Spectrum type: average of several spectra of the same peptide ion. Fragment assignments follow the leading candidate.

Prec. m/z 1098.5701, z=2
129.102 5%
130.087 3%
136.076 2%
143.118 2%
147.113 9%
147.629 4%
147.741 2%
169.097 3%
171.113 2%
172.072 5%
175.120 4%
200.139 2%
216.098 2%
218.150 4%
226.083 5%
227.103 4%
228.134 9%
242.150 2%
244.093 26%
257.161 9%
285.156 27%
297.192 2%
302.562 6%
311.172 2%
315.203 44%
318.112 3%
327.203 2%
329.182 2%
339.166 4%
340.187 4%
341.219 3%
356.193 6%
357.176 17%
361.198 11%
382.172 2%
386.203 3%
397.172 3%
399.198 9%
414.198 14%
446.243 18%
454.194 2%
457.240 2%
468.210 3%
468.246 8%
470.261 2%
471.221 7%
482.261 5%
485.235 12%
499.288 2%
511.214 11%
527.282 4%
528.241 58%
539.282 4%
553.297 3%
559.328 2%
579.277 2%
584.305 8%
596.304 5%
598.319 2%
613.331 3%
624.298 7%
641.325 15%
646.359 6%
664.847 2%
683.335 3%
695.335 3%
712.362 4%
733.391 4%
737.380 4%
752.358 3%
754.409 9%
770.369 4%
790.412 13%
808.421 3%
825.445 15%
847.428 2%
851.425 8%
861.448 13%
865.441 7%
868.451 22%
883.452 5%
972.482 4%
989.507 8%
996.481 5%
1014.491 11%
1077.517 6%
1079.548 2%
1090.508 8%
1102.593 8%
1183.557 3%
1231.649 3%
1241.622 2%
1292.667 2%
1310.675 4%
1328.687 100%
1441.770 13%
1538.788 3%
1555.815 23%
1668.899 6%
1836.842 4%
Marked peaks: y1 +K = 147.113; y2 +A = 218.150; y3 +P = 315.203; y4 +M = 446.243; y5 +I = 559.328; y6 +S = 646.359; y7 +S = 733.391; y8 +G = 790.412; y9 +A = 861.448; y10 +Q = 989.507; y11 +L = 1102.593; y13 +PE = 1328.687; y13(2+) = 664.847; y14 +L = 1441.770; y15 +N = 1555.815; y16 +I = 1668.899; b2 +[Carbamyl]-AG = 172.072; b3 +L = 285.156; b4 +N = 399.198; b5 +E = 528.241; b6 +I = 641.325; b8 +NL = 868.451; y1-H2O = 129.102; y1-NH3 = 130.087; y2-H2O = 200.139; y3-H2O = 297.192; y10-NH3 = 972.482; y13-H2O = 1310.675; y15-NH3 = 1538.788; b4-NH3 = 382.172; b5-NH3 = 511.214; b6-NH3 = 624.298; b8-NH3 = 851.425; b10-NH3 = 1077.517; a3 = 257.161; a6 = 613.331; int GL-CO = 143.118; int PA = 169.097; int GL = 171.113; int AGS = 216.098; int NE-H2O = 226.083; int PE = 227.103; int LN = 228.134; int LQ = 242.150; int NE = 244.093; int LNE-H2O = 339.166; int LPE = 340.187; int INL = 341.219; int LNE = 357.176; int GLNE = 414.198; int PELQ = 468.246; int LNEI = 470.261; int NEIN = 471.221; int PELQA = 539.282; int PELQAG = 596.304
Rank 1: [Carbamyl]-AGLNEINLPELQAGSSIMPAK - secure
PTMs: carbamylation on the N-terminus
Monoisotopic mass: 2195.1256 Da
Share of listed intensity explained: 75%
Bond coverage: 18 of 20
Source protein: Aspartate ammonia-lyase (aspA, P0AC38)

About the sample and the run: Taxonomy: Escherichia coli. For these spectra the fragmentation method was HCD.